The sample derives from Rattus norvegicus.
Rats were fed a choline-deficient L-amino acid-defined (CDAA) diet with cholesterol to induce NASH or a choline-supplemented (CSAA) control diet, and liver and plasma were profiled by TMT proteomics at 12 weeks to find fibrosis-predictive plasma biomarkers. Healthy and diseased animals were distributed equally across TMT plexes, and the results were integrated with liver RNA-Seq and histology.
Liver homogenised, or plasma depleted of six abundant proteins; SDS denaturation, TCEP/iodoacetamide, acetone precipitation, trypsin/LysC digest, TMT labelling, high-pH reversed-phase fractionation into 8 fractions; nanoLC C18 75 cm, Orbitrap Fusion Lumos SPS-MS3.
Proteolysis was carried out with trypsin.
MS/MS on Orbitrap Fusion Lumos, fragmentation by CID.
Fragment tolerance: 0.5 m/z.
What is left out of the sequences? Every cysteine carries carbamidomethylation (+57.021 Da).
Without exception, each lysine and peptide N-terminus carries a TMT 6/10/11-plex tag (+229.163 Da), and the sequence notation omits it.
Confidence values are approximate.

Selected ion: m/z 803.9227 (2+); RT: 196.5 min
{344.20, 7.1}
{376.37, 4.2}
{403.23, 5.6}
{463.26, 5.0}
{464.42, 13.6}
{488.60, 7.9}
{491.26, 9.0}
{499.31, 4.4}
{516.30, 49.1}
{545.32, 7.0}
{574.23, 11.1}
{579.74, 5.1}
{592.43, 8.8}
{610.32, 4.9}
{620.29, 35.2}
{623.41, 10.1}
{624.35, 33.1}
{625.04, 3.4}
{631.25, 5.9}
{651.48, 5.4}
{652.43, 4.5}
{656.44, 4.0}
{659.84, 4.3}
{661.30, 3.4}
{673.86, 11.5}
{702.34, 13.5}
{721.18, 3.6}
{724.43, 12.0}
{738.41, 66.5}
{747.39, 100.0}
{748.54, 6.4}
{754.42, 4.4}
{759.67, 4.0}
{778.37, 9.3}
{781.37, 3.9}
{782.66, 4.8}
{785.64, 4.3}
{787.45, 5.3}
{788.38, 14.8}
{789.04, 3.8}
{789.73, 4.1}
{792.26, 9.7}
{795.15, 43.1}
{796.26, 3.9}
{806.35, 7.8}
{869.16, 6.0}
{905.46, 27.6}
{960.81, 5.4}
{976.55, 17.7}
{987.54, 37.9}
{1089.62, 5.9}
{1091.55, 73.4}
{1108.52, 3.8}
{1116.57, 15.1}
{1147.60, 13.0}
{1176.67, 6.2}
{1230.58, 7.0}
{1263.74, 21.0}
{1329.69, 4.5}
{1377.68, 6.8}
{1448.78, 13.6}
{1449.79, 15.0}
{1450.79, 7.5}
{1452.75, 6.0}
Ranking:
  NFEWVADRVEL [confident]
PTMs: only the fixed ones; Chemical formula: C71[13C]4H112N17[15N]O21; Precursor error: -2.8 ppm
Fragment matches: b1 (344.20), a2 (463.26), b2 (491.26), y4-17 (499.31), y4 (516.30), a3 (592.43), b3 (620.29), y10-18^2+ (623.41), b8^2+ (624.35), y5 (631.25), b9^2+ (673.86), y6 (702.34), b10^2+ (738.41), a4 (778.37), b4-18 (788.38), precursor-18^2+ (795.15), b4 (806.35), b5 (905.46), b6 (976.55), y8 (987.54), b7 (1091.55), y9 (1116.57), b8-17 (1230.58), y10 (1263.74), b9-17 (1329.69)